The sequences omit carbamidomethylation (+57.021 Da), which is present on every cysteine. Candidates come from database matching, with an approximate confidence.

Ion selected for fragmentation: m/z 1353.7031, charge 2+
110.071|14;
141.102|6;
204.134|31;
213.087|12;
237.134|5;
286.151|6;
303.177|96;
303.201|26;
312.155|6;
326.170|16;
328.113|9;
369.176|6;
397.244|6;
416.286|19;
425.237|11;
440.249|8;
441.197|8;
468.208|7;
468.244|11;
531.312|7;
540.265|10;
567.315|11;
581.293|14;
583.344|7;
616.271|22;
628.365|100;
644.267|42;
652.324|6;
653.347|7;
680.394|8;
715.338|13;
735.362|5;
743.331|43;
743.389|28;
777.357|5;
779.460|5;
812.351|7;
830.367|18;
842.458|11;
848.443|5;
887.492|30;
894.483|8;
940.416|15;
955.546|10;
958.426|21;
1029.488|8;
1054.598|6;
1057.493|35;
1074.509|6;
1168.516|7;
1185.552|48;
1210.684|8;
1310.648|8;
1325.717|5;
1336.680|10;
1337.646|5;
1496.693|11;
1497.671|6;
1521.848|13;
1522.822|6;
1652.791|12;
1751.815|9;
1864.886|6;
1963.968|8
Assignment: DYIDHVSQVQPVDGVVLVDPDLVKG
Estimated confidence: 0.99
Formula: C121H192N30O40; Precursor mass error: +0.2 ppm; Share of listed intensity explained: 68%; Backbone bonds with an ion: 18 of 24; Organism: Homo sapiens; Residues the ladder does not order: D1-H5, P11-V12, K24-G25
Assignments:
y2: 204.13
y3: 303.20
y4: 416.29
y5: 531.31
y6: 628.37
y7: 743.39
y8: 842.46
y9: 955.55
y10: 1054.60
y13: 1325.72
y15: 1521.85
b5: 644.27
b6: 743.33
b7: 830.37
b8: 958.43
b9: 1057.49
b10: 1185.55
b13: 1496.69
b14++: 777.36
b15: 1652.79
b7-H2O: 812.35
b8-H2O: 940.42
b10-NH3: 1168.52
a5: 616.27
a6: 715.34
internal DP: 213.09
internal HV: 237.13
internal PVD: 312.16
internal PDL: 326.17
internal DPD: 328.11
internal PVDG: 369.18
internal LVDP: 425.24
internal DPDL: 441.20
internal PVDGV: 468.24
internal PVDGVV: 567.32
H immonium: 110.07

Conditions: The analysed material came from Homo sapiens. Sample details: clinical group: histologically normal; time: adult; material: retina; extract: basic reversed-phase peptide fractionation; method: basic reversed-phase fractionation, LTQ Orbitrap Elite; fraction: 08. Tandem mass spectra were obtained by HCD.